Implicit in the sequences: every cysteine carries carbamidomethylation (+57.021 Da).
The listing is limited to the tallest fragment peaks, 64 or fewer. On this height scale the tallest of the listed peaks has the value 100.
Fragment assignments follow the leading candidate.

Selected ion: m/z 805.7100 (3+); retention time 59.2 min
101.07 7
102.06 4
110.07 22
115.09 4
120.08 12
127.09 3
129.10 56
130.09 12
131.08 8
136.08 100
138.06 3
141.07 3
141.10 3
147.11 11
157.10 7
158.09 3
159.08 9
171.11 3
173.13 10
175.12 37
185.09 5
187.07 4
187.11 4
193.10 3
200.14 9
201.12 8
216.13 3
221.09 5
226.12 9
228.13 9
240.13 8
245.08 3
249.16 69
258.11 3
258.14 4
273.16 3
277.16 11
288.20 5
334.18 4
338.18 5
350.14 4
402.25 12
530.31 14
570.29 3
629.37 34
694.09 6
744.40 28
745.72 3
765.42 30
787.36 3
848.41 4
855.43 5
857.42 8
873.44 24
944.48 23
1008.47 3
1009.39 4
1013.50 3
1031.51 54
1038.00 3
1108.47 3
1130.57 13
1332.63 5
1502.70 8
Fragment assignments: y1 +R at 175.12; y2 +L at 288.20; y3 +N at 402.25; y4 +Q at 530.31; y5 +V at 629.37; y6 +D at 744.40; y7 +E at 873.44; y8 +A at 944.48; y9 +S at 1031.51; y10 +V at 1130.57; y12 +SD at 1332.63; b2 +IY at 277.16; b3 +G at 334.18; y1-NH3 at 158.09; y7-H2O at 855.43; y9-H2O at 1013.50; y14-CH4SO at 1502.70; a2 at 249.16; int(SA-CO) at 131.08; int(SA-H2O) at 141.07; int(SA) at 159.08; int(GE) at 187.07; int(VS) at 187.11; int(YG-CO) at 193.10; int(VQ-CO) at 200.14; int(SK) at 216.13; int(YG) at 221.09; int(VQ) at 228.13; int(VSA-H2O) at 240.13; int(ED) at 245.08; int(VSA) at 258.14; int(GSK) at 273.16; int(YGE) at 350.14; Imm-Q at 101.07; Imm-E at 102.06; Imm-Y at 136.08
Possible identities: {"IYGENGSKSM[Oxidation]SDVSAEDVQNLR": 0.99}
Mods: oxidation on M10
Chemical formula: C98H159N29O40S
Monoisotopic mass: 2414.1020 Da
Share of listed intensity explained: 69%
Taxon: Homo sapiens
Stretches of unproven order: I1-Y2, E4-M10, S11-D12

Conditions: In terms of species, the sample is from Homo sapiens. Interleukin 1-beta stimulated fibroblasts fractionated into nuclear proteins; bottom-up digestion, data-dependent LC-MS/MS on a Q Exactive Orbitrap, MaxQuant label-free quantification. Sample conditions: material: fibroblast cells; treatment: interleukin 1-beta; extract: nuclear protein fraction; method: data-dependent LC-MS/MS, Q Exactive, label-free. Proteins were subjected to digestion with trypsin. Spectra were acquired by HCD fragmentation.